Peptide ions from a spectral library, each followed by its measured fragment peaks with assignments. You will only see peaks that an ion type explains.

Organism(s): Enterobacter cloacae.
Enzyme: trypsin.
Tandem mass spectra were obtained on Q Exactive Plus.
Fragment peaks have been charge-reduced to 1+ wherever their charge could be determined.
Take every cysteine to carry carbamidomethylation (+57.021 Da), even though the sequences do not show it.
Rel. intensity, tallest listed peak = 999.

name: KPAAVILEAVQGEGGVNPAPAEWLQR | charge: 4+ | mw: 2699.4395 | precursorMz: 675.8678
m/z 187.072 intensidad 13 <GE internal>
m/z 212.103 intensidad 15 <NP internal>
m/z 214.119 intensidad 20 <VN internal>
m/z 215.140 intensidad 12 <LE-CO internal>
m/z 228.135 intensidad 14 <VQ internal>
m/z 243.133 intensidad 15 <LE internal>
m/z 283.141 intensidad 12 <NPA internal>
m/z 298.140 intensidad 20 <PAE internal>
m/z 303.178 intensidad 17 <y2>
m/z 314.169 intensidad 11 <LEA internal>
m/z 315.130 intensidad 11 <QGE internal>
m/z 328.163 intensidad 14 <GGVN internal>
m/z 339.203 intensidad 21 <PAAV internal>
m/z 452.289 intensidad 12 <PAAVI internal>
m/z 467.300 intensidad 24 <b5>
m/z 484.219 intensidad 12 <PAEW internal>
m/z 580.387 intensidad 52 <b6>
m/z 602.342 intensidad 67 <y4>
m/z 693.467 intensidad 35 <b7>
m/z 731.387 intensidad 61 <y5>
m/z 784.403 intensidad 11 <y6-H2O>
m/z 802.424 intensidad 55 <y6>
m/z 822.514 intensidad 114 <b8>
m/z 882.447 intensidad 25 <y7-NH3>
m/z 893.551 intensidad 226 <b9>
m/z 899.476 intensidad 999 <y7>
m/z 992.618 intensidad 106 <b10>
m/z 1067.564 intensidad 206 <y9>
m/z 1120.673 intensidad 40 <b11>
m/z 1177.696 intensidad 17 <b12>
m/z 1181.608 intensidad 63 <y10>
m/z 1306.734 intensidad 34 <b13>
m/z 1402.763 intensidad 15 <b15-H2O>
m/z 1420.783 intensidad 65 <b15>
m/z 1633.891 intensidad 41 <b17>
How sure: almost certain, 99%

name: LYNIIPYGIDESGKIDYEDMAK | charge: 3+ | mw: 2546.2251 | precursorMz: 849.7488
m/z 200.140 intensidad 105 <y2-H2O>
m/z 218.150 intensidad 33 <y2>
m/z 227.176 intensidad 15 <II internal>
m/z 228.135 intensidad 83 <NI internal>
m/z 233.129 intensidad 48 <PY-CO internal>
m/z 249.160 intensidad 147 <a2>
m/z 261.125 intensidad 34 <PY internal>
m/z 277.155 intensidad 111 <b2>
m/z 278.115 intensidad 72 <YN internal>
m/z 318.146 intensidad 70 <PYG internal>
m/z 341.219 intensidad 51 <NII internal>
m/z 349.191 intensidad 51 <y3>
m/z 363.204 intensidad 11 <a3>
m/z 391.199 intensidad 358 <b3>
m/z 431.230 intensidad 39 <IPYG internal>
m/z 464.218 intensidad 36 <y4>
m/z 476.288 intensidad 101 <a4>
m/z 487.256 intensidad 12 <b4-NH3>
m/z 504.283 intensidad 125 <b4>
m/z 546.257 intensidad 53 <PYGID internal>
m/z 589.372 intensidad 16 <a5>
m/z 593.262 intensidad 17 <y5>
m/z 600.343 intensidad 12 <b5-NH3>
m/z 617.368 intensidad 20 <b5>
m/z 675.300 intensidad 19 <PYGIDE internal>
m/z 756.324 intensidad 75 <y6>
m/z 871.350 intensidad 55 <y7>
m/z 984.436 intensidad 54 <y8>
m/z 1112.531 intensidad 21 <y9>
m/z 1169.550 intensidad 46 <y10>
m/z 1256.587 intensidad 71 <y11>
m/z 1367.621 intensidad 21 <y12-H2O>
m/z 1385.629 intensidad 77 <y12>
m/z 1482.645 intensidad 12 <y13-H2O>
m/z 1500.655 intensidad 141 <y13>
m/z 1613.739 intensidad 18 <y14>
m/z 1670.760 intensidad 179 <y15>
m/z 1833.823 intensidad 124 <y16>
m/z 1912.866 intensidad 71 <y17-H2O>
m/z 1930.877 intensidad 999 <y17>
m/z 2025.959 intensidad 14 <y18-H2O>
m/z 2043.960 intensidad 252 <y18>
m/z 2271.101 intensidad 17 <y20>
How sure: almost certain, 99%

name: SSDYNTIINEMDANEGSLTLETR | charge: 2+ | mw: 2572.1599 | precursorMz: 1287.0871
m/z 216.098 intensidad 40 <NT internal>
m/z 272.089 intensidad 28 <b3-H2O>
m/z 276.167 intensidad 152 <y2>
m/z 278.114 intensidad 32 <YN internal>
m/z 290.099 intensidad 77 <b3>
m/z 311.172 intensidad 19 <NTI-H2O internal>
m/z 329.184 intensidad 24 <NTI internal>
m/z 361.151 intensidad 25 <YNT-H2O internal>
m/z 379.162 intensidad 23 <YNT internal>
m/z 405.210 intensidad 113 <y3>
m/z 425.168 intensidad 32 <a4>
m/z 453.163 intensidad 32 <b4>
m/z 518.295 intensidad 94 <y4>
m/z 550.181 intensidad 18 <b5-NH3>
m/z 567.203 intensidad 42 <b5>
m/z 619.344 intensidad 145 <y5>
m/z 650.242 intensidad 133 <b6-H2O>
m/z 651.232 intensidad 93 <b6-NH3>
m/z 668.252 intensidad 122 <b6>
m/z 732.426 intensidad 83 <y6>
m/z 753.346 intensidad 25 <a7>
m/z 763.327 intensidad 126 <b7-H2O>
m/z 764.318 intensidad 146 <b7-NH3>
m/z 781.338 intensidad 91 <b7>
m/z 819.463 intensidad 56 <y7>
m/z 876.481 intensidad 209 <y8>
m/z 1005.525 intensidad 125 <y9>
m/z 1119.563 intensidad 186 <y10>
m/z 1137.502 intensidad 48 <b10>
m/z 1190.604 intensidad 323 <y11>
m/z 1305.631 intensidad 294 <y12>
m/z 1419.636 intensidad 26 <y13-NH3>
m/z 1436.670 intensidad 363 <y13>
m/z 1547.699 intensidad 69 <y14-H2O>
m/z 1565.711 intensidad 255 <y14>
m/z 1662.732 intensidad 111 <y15-NH3>
m/z 1679.755 intensidad 944 <y15>
m/z 1775.820 intensidad 120 <y16-NH3>
m/z 1792.840 intensidad 999 <y16>
m/z 1887.904 intensidad 30 <y17-H2O>
m/z 1905.926 intensidad 190 <y17>
How sure: almost certain, 99%

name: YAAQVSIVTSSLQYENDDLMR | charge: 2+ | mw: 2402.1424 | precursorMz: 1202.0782
m/z 306.143 intensidad 85 <b3>
m/z 370.208 intensidad 74 <AAQV internal>
m/z 405.214 intensidad 25 <LQY internal>
m/z 406.211 intensidad 30 <a4>
m/z 419.244 intensidad 138 <y3>
m/z 434.204 intensidad 188 <b4>
m/z 505.276 intensidad 87 <a5>
m/z 516.252 intensidad 55 <b5-NH3>
m/z 533.273 intensidad 105 <b5>
m/z 534.272 intensidad 180 <y4>
m/z 602.293 intensidad 83 <b6-H2O>
m/z 620.306 intensidad 55 <b6>
m/z 649.299 intensidad 32 <y5>
m/z 715.377 intensidad 107 <b7-H2O>
m/z 733.391 intensidad 62 <b7>
m/z 763.341 intensidad 119 <y6>
m/z 815.438 intensidad 26 <b8-NH3>
m/z 832.458 intensidad 39 <b8>
m/z 892.383 intensidad 130 <y7>
m/z 1055.448 intensidad 243 <y8>
m/z 1166.485 intensidad 78 <y9-NH3>
m/z 1183.504 intensidad 188 <y9>
m/z 1296.592 intensidad 182 <y10>
m/z 1383.625 intensidad 312 <y11>
m/z 1452.648 intensidad 37 <y12-H2O>
m/z 1470.656 intensidad 470 <y12>
m/z 1553.702 intensidad 20 <y13-H2O>
m/z 1554.687 intensidad 56 <y13-NH3>
m/z 1571.703 intensidad 999 <y13>
m/z 1653.758 intensidad 33 <y14-NH3>
m/z 1670.772 intensidad 943 <y14>
m/z 1783.858 intensidad 280 <y15>
m/z 1852.872 intensidad 78 <b17-NH3>
m/z 1870.887 intensidad 898 <y16>
m/z 1969.961 intensidad 198 <y17>
How sure: almost certain, 99%

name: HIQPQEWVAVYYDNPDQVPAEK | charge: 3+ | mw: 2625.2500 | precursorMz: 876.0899
m/z 258.144 intensidad 62 <y2-H2O>
m/z 276.155 intensidad 63 <y2>
m/z 298.140 intensidad 130 <PAE internal>
m/z 341.146 intensidad 140 <PDQ internal>
m/z 347.193 intensidad 38 <y3>
m/z 355.164 intensidad 41 <PQE internal>
m/z 361.198 intensidad 139 <b3-H2O>
m/z 379.210 intensidad 82 <b3>
m/z 426.238 intensidad 39 <y4-H2O>
m/z 440.218 intensidad 41 <PDQV internal>
m/z 442.163 intensidad 45 <YYD internal>
m/z 444.246 intensidad 999 <y4>
m/z 541.242 intensidad 46 <PQEW internal>
m/z 543.318 intensidad 91 <y5>
m/z 604.324 intensidad 38 <b5>
m/z 671.378 intensidad 39 <y6>
m/z 711.349 intensidad 58 <PQEWVA internal>
m/z 733.368 intensidad 285 <b6>
m/z 786.390 intensidad 102 <y7>
m/z 883.455 intensidad 381 <y8>
m/z 891.452 intensidad 99 <a7>
m/z 919.445 intensidad 672 <b7>
m/z 997.495 intensidad 157 <y9>
m/z 1018.515 intensidad 584 <b8>
m/z 1089.551 intensidad 779 <b9>
m/z 1112.527 intensidad 198 <y10>
m/z 1188.619 intensidad 527 <b10>
m/z 1275.583 intensidad 195 <y11>
m/z 1351.685 intensidad 155 <b11>
m/z 1438.658 intensidad 197 <y12>
m/z 1743.800 intensidad 90 <b14>
How sure: almost certain, 99%

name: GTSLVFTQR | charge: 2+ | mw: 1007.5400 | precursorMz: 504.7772
m/z 72.081 intensidad 184 <immonium V>
m/z 74.060 intensidad 67 <immonium T>
m/z 84.045 intensidad 59 <immonium Q-NH3>
m/z 86.097 intensidad 483 <immonium L/I>
m/z 101.072 intensidad 56 <immonium Q>
m/z 120.081 intensidad 54 <immonium F>
m/z 131.082 intensidad 133 <a2>
m/z 141.066 intensidad 58 <b2-H2O>
m/z 159.076 intensidad 116 <b2>
m/z 173.129 intensidad 182 <SL-CO internal>
m/z 175.119 intensidad 255 <y1>
m/z 201.124 intensidad 128 <SL internal>
m/z 228.098 intensidad 287 <b3-H2O>
m/z 331.199 intensidad 55 <a4>
m/z 341.182 intensidad 102 <b4-H2O>
m/z 359.193 intensidad 60 <b4>
m/z 404.226 intensidad 194 <y3>
m/z 551.295 intensidad 999 <y4>
m/z 650.364 intensidad 919 <y5>
m/z 763.450 intensidad 186 <y6>
m/z 850.481 intensidad 281 <y7>
How sure: almost certain, 99%